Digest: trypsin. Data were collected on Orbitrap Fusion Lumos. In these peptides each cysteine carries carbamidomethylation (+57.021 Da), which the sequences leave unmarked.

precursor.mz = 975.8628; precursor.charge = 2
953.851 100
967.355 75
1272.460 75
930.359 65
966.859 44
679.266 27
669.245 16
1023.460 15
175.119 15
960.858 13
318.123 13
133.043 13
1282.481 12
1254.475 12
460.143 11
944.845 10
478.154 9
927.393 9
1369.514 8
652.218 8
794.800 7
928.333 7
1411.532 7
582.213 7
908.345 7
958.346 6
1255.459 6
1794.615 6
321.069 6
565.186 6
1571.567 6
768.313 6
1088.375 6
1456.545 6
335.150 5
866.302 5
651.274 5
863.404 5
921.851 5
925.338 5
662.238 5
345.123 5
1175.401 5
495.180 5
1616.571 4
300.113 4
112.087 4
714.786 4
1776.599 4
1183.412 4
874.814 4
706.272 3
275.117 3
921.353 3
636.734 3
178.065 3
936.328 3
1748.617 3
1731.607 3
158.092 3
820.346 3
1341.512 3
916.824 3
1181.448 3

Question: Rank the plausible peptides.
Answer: TTCCRPSCCVSSCCR
Confidence: 0.99
Not ruled out: none

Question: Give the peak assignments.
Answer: 112.087 is imm. R-NH3 | 133.043 is imm. C(cam) | 158.092 is y1-NH3 | 175.119 is y1 | 318.123 is y2-NH3 | 321.069 is int. CC | 335.150 is y2 | 345.123 is b3-H2O | 478.154 is y3-NH3 | 495.180 is y3 | 565.186 is y4-NH3 | 582.213 is y4 | 636.734 is y10++ | 651.274 is a5 | 652.218 is y5-NH3 | 662.238 is b5-NH3 | 669.245 is y5 | 679.266 is b5 | 706.272 is y11-NH3++ | 714.786 is y11++ | 768.313 is y6 | 794.800 is y12++ | 866.302 is y13-NH3++ | 874.814 is y13++ | 916.824 is y14-NH3++ | 925.338 is y14++ | 966.859 is parent-H2O++ | 967.355 is parent-NH3++ | 1088.375 is y8 | 1175.401 is y9 | 1183.412 is b9 | 1272.460 is y10 | 1282.481 is b10 | 1341.512 is a11 | 1369.514 is b11 | 1411.532 is y11-NH3 | 1456.545 is b12 | 1571.567 is y12-NH3 | 1616.571 is b13 | 1731.607 is y13-NH3 | 1748.617 is y13 | 1776.599 is b14